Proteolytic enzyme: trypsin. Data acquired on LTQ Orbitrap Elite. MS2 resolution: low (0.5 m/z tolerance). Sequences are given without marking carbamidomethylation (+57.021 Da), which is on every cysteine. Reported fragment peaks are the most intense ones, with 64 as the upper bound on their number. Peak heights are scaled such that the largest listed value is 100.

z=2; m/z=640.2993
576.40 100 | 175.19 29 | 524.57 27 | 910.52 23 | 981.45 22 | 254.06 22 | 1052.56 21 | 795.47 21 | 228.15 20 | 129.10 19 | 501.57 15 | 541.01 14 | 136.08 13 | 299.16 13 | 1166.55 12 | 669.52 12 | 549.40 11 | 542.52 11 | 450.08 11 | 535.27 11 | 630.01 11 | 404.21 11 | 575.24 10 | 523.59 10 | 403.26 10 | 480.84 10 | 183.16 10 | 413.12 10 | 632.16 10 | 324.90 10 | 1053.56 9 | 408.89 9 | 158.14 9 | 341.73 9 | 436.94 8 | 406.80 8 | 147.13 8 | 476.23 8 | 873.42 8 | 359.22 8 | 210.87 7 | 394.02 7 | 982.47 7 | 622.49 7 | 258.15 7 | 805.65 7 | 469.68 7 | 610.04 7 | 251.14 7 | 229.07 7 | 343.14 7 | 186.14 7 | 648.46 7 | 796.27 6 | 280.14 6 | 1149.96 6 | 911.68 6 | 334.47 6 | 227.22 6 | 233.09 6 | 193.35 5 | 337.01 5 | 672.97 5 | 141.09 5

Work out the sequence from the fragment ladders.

The 2+ precursor at m/z 640.2993 corresponds to a neutral mass of 1278.584 Da.

y ions, from the C-terminus, starting at water plus a proton (19.018):
y1 175.19: +156.17 = R
y3 403.26: +228.07 = a gap that may be D + L/I, or E + V, or M + P, or N + N (this step gives no order)
y? 795.47: +392.21 = a gap, not read here
y? 910.52: +115.05 = D
y? 981.45: +70.93 = A
y? 1052.56: +71.11 = A
y? 1166.55: +113.99 = N
Delta (MH+ - last y): 113.04 = L/I

b ions: N-terminus first, starting mass one proton (1.007):
b2 228.15: +227.14 = a gap that may be A + R, or K/Q + V, or L/I + N (this step gives no order)
b3 299.16: +71.01 = A
b? 648.46: +349.30 = a gap that may be W + Y (this step gives no order)

Between the cleavages of b 648.46 and y 795.47, by the precursor mass: 163.33 = Y
Between the cleavages of b 648.46 and y 403.26, by the precursor mass: 228.88 = a gap that may be D + N, or K/Q + T (this step gives no order)

The steps fix LNAADY[228.88 Da][228.07 Da]R, where a mass stands for residues that they leave open. L stands for leucine or isoleucine, which have the same mass.

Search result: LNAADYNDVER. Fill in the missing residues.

228.88 = ND (calculated 229.070)
228.07 = VE (calculated 228.111)
Calculated mass 1278.584 Da; observed 1278.584 Da.

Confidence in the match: very strong
Interpreted peaks: 175.19: y1, 910.52: y7, 981.45: y8, 1052.56: y9, 795.47: y6, 228.15: b2, 136.08: immonium Y, 299.16: b3, 1166.55: y10, 403.26: y3, 1053.56: y9 isotope, 158.14: y1-NH3, 982.47: y8 isotope, 648.46: b6, 796.27: y6 isotope, 911.68: y7 isotope